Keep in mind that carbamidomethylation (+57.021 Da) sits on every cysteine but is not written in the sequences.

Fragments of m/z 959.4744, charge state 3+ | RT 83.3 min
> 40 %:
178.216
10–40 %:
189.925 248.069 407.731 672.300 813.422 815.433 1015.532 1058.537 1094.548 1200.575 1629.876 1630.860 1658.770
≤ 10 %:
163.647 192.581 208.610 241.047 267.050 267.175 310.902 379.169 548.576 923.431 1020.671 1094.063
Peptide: SCLETVASNPGMPVK[+114.0429]CLTSNLLQSR
Certainty: 0.60
Annotated peaks: 1629.876 (y13) | 815.433 (y13²⁺) | 1058.537 (y18²⁺) | 1094.063 (y19²⁺) | 248.069 (b2) | 923.431 (b16²⁺) | 672.300 (b6-H2O)

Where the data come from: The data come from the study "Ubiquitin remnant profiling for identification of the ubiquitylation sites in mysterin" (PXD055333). Species: Homo sapiens. Experimental condition: strain: HEK293T; material: cells; genotype: mysterin RING finger mutant (H4014N) overexpression; extract: K-ε-GG ubiquitin remnant peptide enrichment. Protease: trypsin. Acquisition details: instrument Orbitrap Fusion Lumos, fragmentation HCD.